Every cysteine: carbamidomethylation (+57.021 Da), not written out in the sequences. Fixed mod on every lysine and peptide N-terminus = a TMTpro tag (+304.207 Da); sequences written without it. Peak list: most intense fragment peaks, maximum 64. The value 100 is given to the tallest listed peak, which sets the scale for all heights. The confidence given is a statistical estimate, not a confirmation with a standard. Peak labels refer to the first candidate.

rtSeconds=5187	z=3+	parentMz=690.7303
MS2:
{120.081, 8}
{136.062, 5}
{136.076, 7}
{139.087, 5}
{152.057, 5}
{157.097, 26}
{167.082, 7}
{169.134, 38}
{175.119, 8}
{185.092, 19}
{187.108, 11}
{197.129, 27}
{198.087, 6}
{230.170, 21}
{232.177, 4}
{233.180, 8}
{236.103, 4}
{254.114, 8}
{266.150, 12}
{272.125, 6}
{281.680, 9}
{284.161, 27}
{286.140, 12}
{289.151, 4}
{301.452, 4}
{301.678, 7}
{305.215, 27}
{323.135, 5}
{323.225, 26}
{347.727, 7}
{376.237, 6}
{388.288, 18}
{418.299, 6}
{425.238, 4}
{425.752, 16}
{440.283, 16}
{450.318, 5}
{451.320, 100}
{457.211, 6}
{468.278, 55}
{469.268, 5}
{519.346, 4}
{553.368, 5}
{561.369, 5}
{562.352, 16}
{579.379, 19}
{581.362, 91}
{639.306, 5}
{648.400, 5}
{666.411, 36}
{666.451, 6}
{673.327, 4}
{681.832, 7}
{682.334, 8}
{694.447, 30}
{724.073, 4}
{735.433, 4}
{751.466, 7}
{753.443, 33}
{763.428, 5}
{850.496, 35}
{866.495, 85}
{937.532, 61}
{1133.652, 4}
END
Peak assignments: y1+ +K = 451.320; y2+ +Q = 579.379; y3+ +S = 666.411; y4+ +S = 753.443; y5+ +P = 850.496; y5++ = 425.752; y6++ +S = 469.268; b1+ +Y = 468.278; b2+ +L = 581.362; b3+ +L = 694.447; b4+ +G = 751.466; b5+ +N[+0.9840] = 866.495; b6+ +A = 937.532; b8+ +PV = 1133.652; y2-H2O+ = 561.369; y2-NH3+ = 562.352; y2-NH3++ = 281.680; y3-H2O+ = 648.400; y4-H2O+ = 735.433; a1+ = 440.283; a2+ = 553.368; a3+ = 666.451; internal SP-CO = 157.097; internal SP-H2O = 167.082; internal PV-CO = 169.134; internal SP = 185.092; internal VS = 187.108; internal PV = 197.129; internal SPS-H2O = 254.114; internal PVS-H2O = 266.150; internal SPS = 272.125; internal PVS = 284.161; internal LGN[+0.9840] = 286.140; imm Y = 136.076; cleaved tag = 305.215
Top candidate: YLLGN[+0.9840]APVSPSSQK, 0.99
Mass error: +1.8 ppm
Explained intensity: 81%
Taxon: Mus musculus
Precursor neutral mass: 2069.169 Da
Residues whose order the peaks leave open: P7-V8

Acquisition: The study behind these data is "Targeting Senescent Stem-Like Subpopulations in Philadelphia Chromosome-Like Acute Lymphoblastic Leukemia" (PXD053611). Source organism: Mus musculus. The sample: run type: fraction series; material: leukemia cells from xenograft; health: CRLF2-rearranged Ph-like B-cell acute lymphoblastic leukemia; treatment: ruxolitinib in vivo; extract: TiO2 phosphopeptide enrichment; mixed channels: ruxolitinib 0, 3, 7, 28, 56 days in two xenograft models; fraction: 20. Peptides were produced with trypsin as the protease. Tandem mass spectra were obtained on Q Exactive HF by means of HCD fragmentation.